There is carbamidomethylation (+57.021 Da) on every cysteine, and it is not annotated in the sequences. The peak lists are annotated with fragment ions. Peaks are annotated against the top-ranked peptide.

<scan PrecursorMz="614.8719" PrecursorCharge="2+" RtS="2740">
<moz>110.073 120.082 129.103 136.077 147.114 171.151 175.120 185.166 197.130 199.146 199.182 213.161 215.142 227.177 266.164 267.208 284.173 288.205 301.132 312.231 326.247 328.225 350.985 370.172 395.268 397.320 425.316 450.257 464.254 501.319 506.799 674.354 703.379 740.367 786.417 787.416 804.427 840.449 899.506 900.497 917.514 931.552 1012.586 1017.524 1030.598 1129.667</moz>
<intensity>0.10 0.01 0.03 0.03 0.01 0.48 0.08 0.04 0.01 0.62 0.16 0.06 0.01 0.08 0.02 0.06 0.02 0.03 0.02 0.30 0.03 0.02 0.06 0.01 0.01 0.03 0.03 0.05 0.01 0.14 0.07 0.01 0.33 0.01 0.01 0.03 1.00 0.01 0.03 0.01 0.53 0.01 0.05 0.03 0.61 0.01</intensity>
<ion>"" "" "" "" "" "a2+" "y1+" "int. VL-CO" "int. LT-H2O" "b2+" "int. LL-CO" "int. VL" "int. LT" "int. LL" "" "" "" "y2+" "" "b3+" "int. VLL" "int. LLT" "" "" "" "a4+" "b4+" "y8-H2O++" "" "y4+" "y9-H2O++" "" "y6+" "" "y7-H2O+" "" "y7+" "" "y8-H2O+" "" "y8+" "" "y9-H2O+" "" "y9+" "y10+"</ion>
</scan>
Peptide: VVLLTSDNVIR
How sure: confident
Modified residues: none; Elemental formula: C54H97N15O17; Precursor mass error: +8.6 ppm; Bond coverage: 8 of 10; Protein: Nuclear pore complex protein Nup88 (NUP88, Q99567); Residues: 188-198; Organism: Homo sapiens

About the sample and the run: The sample was taken from Homo sapiens. Fragmented using HCD.